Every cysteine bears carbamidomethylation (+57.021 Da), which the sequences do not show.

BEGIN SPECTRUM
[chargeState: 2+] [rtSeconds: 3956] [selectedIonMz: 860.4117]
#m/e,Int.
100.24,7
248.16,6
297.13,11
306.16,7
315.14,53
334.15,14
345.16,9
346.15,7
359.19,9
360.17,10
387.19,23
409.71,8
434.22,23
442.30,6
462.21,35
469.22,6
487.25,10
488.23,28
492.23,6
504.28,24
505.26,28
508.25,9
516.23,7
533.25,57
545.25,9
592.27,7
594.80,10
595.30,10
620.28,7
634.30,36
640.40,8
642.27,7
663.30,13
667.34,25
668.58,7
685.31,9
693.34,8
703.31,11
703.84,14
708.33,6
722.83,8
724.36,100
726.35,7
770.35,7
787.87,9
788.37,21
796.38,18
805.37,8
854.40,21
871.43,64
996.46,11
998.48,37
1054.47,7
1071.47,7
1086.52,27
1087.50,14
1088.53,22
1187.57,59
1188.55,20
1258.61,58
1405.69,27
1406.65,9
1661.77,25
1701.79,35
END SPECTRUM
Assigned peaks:
mz,ion
248.16,y2
297.13,b3-H2O
315.14,b3
359.19,y3-NH3
434.22,a4
462.21,b4
487.25,y4-NH3
504.28,y4
505.26,a5
533.25,b5
634.30,b6
667.34,y5
703.31,b7-H2O
724.36,y6
787.87,y13-NH3++
796.38,y13++
854.40,y7-NH3
871.43,y7
996.46,b9
1086.52,y9
1187.57,y10
1258.61,y11
1405.69,y12
Candidate: GAWFATSQFGYQQTK [99%]
Chemical formula: C80H110N20O23
Precursor error: +2.1 ppm
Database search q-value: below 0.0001
Observed mass: 1718.809 Da
Stretches of unproven order: G1-A2, S7-Q8, T14-K15

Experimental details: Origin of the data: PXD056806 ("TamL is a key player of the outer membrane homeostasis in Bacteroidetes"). Sample: Flavobacterium johnsoniae. The sample: medium: CYE medium. The peptides result from digestion with trypsin. Instrument for these spectra: timsTOF Pro.